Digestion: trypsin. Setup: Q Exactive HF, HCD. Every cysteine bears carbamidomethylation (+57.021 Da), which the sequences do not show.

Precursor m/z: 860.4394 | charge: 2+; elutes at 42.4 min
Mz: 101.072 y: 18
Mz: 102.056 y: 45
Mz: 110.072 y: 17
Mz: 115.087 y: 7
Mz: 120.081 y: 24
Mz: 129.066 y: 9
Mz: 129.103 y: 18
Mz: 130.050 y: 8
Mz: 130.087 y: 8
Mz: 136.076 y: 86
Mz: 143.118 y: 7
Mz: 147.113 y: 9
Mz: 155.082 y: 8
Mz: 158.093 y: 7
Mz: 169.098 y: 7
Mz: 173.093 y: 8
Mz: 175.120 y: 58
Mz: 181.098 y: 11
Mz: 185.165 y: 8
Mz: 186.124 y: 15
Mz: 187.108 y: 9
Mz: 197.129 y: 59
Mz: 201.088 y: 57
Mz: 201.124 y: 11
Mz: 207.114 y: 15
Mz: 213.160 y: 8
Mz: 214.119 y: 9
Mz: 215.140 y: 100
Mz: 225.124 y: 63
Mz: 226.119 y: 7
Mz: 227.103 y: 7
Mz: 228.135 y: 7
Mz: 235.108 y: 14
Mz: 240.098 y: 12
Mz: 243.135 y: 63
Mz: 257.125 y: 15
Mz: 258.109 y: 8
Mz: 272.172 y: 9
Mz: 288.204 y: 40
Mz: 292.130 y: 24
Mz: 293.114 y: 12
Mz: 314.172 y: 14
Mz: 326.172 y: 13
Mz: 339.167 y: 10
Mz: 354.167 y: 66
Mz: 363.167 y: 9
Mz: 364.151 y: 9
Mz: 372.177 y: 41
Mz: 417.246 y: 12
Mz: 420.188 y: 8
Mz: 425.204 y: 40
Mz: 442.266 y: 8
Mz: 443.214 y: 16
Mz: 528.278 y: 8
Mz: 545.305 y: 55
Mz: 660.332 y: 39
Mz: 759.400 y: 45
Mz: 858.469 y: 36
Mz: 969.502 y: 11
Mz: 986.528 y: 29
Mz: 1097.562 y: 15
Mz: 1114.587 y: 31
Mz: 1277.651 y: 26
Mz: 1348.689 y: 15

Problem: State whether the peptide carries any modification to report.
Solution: Affirmative: deamidation on Q12.

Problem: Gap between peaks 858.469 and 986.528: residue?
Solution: Subtraction gives 128.059, which matches the residue mass of glutamine (Q) (128.059).

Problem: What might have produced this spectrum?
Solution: ELEAYQQVVDQQ[Deamidated]LR [98%]

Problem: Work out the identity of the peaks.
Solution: 215.140 a2+ | 136.076 immonium Y | 354.167 b3-H2O+ | 243.135 b2+ | 225.124 b2-H2O+ | 175.120 y1+ | 201.088 internal EA | 545.305 y4+ | 759.400 y6+ | 102.056 a1+ | 372.177 b3+ | 425.204 b4-H2O+ | 288.204 y2+ | 660.332 y5+ | 858.469 y7+ | 1114.587 y9+ | 986.528 y8+ | 1277.651 y10+ | 292.130 internal YQ | 101.072 immonium Q | 443.214 b4+ | 207.114 internal AY-CO | 257.125 internal QQ | 1097.562 y9-NH3+ | 1348.689 y11+ | 235.108 internal AY | 314.172 internal LEA | 417.246 y3+ | 969.502 y8-NH3+ | 364.151 internal EAY | 363.167 internal AYQ | 420.188 internal YQQ | 528.278 y4-NH3+ | 258.109 internal QQ[Deamidated] | 173.093 internal EA-CO | 158.093 y1-NH3+ | 228.135 internal QV

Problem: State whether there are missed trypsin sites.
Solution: No, none.

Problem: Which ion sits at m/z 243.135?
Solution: It is b2+ at m/z 243.135: the first 2 residues (EL), charge 1+.

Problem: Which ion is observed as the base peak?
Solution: m/z 215.140 = a2+; the first 2 residues (EL), charge 1+, minus CO.

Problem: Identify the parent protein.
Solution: High molecular weight glutenin subunit 1Bx protein (Glu-B1-1, V9TQ99, Triticum aestivum), residues 39 to 52; number of other genes with the same peptide: 2.